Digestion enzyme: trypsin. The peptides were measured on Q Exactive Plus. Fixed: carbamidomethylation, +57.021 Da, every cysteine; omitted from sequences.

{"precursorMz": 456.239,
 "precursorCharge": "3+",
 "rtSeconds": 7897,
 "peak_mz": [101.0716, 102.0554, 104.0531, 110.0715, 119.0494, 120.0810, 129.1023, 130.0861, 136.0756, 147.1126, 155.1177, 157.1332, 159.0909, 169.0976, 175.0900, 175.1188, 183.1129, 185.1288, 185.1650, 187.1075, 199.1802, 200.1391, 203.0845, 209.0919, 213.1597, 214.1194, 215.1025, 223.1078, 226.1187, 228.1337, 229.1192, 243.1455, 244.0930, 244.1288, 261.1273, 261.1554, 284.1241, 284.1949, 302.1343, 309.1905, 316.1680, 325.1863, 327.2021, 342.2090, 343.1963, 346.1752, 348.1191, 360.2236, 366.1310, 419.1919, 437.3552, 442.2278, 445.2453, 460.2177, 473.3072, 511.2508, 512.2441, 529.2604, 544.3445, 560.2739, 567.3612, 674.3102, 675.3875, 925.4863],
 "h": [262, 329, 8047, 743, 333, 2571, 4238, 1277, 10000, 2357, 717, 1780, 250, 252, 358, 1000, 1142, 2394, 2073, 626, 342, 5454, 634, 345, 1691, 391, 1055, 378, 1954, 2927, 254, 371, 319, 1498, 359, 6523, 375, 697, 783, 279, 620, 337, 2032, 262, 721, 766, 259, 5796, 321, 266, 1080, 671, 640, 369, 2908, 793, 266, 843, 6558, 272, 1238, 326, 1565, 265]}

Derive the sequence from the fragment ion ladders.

The precursor ion (m/z 456.239, charge 3+) has a neutral mass of 1365.695 Da.

y series, C-terminal end first, starting from the mass of water plus a proton (19.018):
y1 147.1126: +128.0948 = K
y2 261.1554: +114.0428 = N
y3 360.2236: +99.0682 = V
y4 473.3072: +113.0836 = L/I
y5 544.3445: +71.0373 = A
y6 675.3875: +131.0430 = M
y8 925.4863: +250.0988 = a gap (could be S + Y, in either order)
Mass difference, last y ion to MH+: 441.22 = a gap, not read here

The b series goes from the N-terminus, and its starting value is a proton (1.007):
b2 228.1337: +227.1264 = a gap (could be A + R, or L/I + N, or Q + V, in either order)
b3 327.2021: +99.0684 = V
b4 442.2278: +115.0257 = D
b5 529.2604: +87.0326 = S

Joining the ladders at b 529.2604 and y 675.3875: 163.06 = Y

Combined: [227.1264 Da]VDSYMALVNK. These steps give only the mass of each gap. Leu and Ile weigh the same, so both are written L.

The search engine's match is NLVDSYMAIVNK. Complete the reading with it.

227.1264 = NL (calculated 227.127)
Peptide mass: 1365.696 Da (calculated).

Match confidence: almost certain, 99%
Identified fragments: 147.1126 -> y(1); 261.1554 -> y(2); 360.2236 -> y(3); 473.3072 -> y(4); 544.3445 -> y(5); 675.3875 -> y(6); 925.4863 -> y(8); 228.1337 -> b(2); 327.2021 -> b(3); 442.2278 -> b(4); 529.2604 -> b(5); 129.1023 -> y(1)-H2O; 130.0861 -> y(1)-NH3; 243.1455 -> y(2)-H2O; 244.1288 -> y(2)-NH3; 343.1963 -> y(3)-NH3; 309.1905 -> b(3)-H2O; 511.2508 -> b(5)-H2O; 674.3102 -> b(6)-H2O; 200.1391 -> a(2); 157.1332 -> internal AI-CO; 175.0900 -> internal MA-CO; 185.1288 -> internal AI; 185.1650 -> internal LV-CO; 187.1075 -> internal VD-CO; 203.0845 -> internal MA; 213.1597 -> internal LV; 214.1194 -> internal VN; 215.1025 -> internal VD; 284.1241 -> internal VDS-H2O; 284.1949 -> internal AIV; 302.1343 -> internal VDS; 316.1680 -> internal MAI; 348.1191 -> internal DSY-H2O; 366.1310 -> internal DSY; 104.0531 -> Imm-M; 136.0756 -> Imm-Y